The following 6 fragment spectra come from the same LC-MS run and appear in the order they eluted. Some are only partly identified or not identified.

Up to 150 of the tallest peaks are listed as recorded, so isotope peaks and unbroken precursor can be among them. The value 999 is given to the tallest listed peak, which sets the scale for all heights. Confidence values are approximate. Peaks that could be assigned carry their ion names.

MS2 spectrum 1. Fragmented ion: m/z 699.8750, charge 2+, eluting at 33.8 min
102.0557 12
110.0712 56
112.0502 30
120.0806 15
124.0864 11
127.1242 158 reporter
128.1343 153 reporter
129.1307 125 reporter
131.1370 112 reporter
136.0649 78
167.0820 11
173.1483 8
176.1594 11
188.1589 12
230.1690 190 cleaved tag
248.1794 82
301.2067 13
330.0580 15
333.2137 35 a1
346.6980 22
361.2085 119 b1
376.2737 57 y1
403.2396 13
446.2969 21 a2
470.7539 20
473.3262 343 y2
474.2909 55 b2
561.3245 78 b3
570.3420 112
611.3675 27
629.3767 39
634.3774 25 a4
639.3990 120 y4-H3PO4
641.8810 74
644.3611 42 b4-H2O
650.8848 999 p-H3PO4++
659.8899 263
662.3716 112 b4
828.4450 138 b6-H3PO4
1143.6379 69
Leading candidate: [TMT6plex]-MISTPS[Phospho]PK[TMT6plex] - 0.99
Theoretical neutral mass: 1397.7395 Da
Error: -2.9 ppm
Backbone bonds with an ion: 6 of 7
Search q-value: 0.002

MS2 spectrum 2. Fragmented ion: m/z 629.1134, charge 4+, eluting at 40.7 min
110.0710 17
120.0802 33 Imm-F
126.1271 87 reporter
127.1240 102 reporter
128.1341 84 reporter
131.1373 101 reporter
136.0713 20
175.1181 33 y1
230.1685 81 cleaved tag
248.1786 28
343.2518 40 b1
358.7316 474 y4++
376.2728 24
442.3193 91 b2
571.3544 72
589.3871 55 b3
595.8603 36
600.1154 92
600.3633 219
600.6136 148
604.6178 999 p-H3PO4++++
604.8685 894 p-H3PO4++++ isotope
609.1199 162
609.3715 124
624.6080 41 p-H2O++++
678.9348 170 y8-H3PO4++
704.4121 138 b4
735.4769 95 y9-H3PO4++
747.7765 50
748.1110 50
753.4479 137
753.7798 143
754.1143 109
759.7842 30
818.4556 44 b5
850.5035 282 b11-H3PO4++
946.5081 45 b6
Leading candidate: [TMT6plex]-LVFDNQLTIK[TMT6plex]S[Phospho]PSK[TMT6plex]R - 0.95
Theoretical neutral mass: 2512.4387 Da
Error: -5.6 ppm
Backbone bonds with an ion: 8 of 14

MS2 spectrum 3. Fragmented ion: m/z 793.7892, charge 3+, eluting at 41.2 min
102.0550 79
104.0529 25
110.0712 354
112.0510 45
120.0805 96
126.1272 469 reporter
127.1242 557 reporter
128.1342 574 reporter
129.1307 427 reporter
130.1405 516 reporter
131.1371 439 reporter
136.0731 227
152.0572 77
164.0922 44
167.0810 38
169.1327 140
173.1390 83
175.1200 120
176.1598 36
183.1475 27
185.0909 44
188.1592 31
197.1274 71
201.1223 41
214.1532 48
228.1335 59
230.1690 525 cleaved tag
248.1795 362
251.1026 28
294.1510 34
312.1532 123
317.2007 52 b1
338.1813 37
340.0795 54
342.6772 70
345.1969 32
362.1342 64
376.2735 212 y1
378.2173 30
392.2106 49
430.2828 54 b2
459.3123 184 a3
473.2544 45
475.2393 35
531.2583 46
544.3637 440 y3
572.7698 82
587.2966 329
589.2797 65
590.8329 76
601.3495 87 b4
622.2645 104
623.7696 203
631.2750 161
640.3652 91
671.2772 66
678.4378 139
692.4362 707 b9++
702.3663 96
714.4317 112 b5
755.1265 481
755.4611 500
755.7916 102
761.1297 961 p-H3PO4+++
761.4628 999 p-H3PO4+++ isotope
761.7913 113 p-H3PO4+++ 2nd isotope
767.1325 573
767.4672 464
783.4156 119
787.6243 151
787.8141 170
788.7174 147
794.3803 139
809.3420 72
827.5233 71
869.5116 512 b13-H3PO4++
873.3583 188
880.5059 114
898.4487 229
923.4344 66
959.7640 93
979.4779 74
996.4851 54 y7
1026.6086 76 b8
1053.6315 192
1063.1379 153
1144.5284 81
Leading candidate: [TMT6plex]-SLGNILQAK[TMT6plex]PTSS[Phospho]PAK[TMT6plex] - 0.75; or [TMT6plex]-SLGNILQAK[TMT6plex]PTS[Phospho]SPAK[TMT6plex] - 0.15

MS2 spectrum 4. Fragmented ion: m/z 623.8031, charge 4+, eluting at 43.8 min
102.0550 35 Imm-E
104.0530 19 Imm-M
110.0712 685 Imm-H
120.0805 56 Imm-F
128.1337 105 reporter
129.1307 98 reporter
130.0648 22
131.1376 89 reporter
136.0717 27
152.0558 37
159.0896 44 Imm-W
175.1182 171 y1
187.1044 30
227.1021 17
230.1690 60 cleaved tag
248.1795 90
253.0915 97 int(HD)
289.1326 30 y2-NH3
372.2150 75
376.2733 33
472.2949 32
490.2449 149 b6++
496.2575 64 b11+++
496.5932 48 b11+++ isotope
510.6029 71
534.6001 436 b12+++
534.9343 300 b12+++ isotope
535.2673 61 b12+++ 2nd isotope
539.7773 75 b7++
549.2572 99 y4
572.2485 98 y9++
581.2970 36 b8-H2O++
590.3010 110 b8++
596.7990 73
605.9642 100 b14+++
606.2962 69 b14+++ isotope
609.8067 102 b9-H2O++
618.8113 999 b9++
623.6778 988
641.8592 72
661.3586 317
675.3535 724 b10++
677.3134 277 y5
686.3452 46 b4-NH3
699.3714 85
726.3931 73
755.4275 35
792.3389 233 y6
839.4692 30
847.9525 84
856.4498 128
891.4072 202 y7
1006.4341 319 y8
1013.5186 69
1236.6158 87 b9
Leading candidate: [TMT6plex]-GREMFEVTGLHDVDQGWMR - 0.99
Theoretical neutral mass: 2491.1939 Da
Error: -4.3 ppm
Backbone bonds with an ion: 11 of 18
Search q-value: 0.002

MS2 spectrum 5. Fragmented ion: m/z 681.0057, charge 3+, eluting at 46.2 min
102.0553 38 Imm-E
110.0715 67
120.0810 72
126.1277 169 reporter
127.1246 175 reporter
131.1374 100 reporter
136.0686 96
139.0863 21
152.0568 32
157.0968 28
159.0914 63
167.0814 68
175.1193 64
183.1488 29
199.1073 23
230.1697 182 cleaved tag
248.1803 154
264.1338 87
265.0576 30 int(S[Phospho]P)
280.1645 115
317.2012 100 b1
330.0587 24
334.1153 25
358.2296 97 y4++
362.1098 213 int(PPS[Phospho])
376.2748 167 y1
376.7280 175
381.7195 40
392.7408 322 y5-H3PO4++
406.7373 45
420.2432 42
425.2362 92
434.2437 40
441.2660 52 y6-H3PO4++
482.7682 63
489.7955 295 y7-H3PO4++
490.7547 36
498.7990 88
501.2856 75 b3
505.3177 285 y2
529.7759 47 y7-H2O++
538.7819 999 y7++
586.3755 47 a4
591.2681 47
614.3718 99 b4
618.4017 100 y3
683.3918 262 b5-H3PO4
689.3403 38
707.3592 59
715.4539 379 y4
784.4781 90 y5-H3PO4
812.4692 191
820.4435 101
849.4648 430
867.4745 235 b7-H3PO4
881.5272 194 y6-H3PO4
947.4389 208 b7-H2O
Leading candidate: [TMT6plex]-SPSLS[Phospho]PSPPS[Phospho]PLEK[TMT6plex] - 0.95
Theoretical neutral mass: 2039.9987 Da
Error: -1.7 ppm
Backbone bonds with an ion: 8 of 13
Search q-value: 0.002

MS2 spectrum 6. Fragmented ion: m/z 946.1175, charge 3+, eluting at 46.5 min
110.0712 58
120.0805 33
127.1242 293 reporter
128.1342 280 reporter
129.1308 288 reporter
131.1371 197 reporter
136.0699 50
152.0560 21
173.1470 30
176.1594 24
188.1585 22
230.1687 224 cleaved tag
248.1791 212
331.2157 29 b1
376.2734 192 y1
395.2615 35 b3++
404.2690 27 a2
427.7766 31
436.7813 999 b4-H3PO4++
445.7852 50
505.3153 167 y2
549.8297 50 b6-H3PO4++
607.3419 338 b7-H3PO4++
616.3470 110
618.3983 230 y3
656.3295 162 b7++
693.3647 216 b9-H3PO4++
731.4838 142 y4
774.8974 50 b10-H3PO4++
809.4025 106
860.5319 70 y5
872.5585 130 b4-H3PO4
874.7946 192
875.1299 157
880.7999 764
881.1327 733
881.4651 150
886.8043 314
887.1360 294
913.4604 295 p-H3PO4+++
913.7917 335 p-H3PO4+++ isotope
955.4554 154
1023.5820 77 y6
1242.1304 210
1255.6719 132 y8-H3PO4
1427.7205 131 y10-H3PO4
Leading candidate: [TMT6plex]-TTK[TMT6plex]T[Phospho]PEDGDYS[Phospho]YEIIEK[TMT6plex] - 0.98
Theoretical neutral mass: 2835.3477 Da
Error: -6.0 ppm
Backbone bonds with an ion: 9 of 16

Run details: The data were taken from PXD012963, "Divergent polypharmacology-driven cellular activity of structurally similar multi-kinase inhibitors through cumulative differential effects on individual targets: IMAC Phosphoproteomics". Organism: Homo sapiens. The study compares two structurally related multi-kinase inhibitors, foretinib and cabozantinib, in lung cancer cells to explain their different anticancer activity. This dataset holds IMAC phosphoproteomics of H1155 cells treated with either drug or DMSO in duplicate, with all six samples combined in one TMT 6-plex pool and split into fractions. Conditions of this sample: strain: NCI-H1155; material: cells; health: lung cancer cell line; dose: 1 µM; time: 3 h; extract: IMAC phosphopeptide enrichment; tmt channels: DMSO vehicle, foretinib, cabozantinib (duplicates each). The protease here was trypsin. Run on Q Exactive.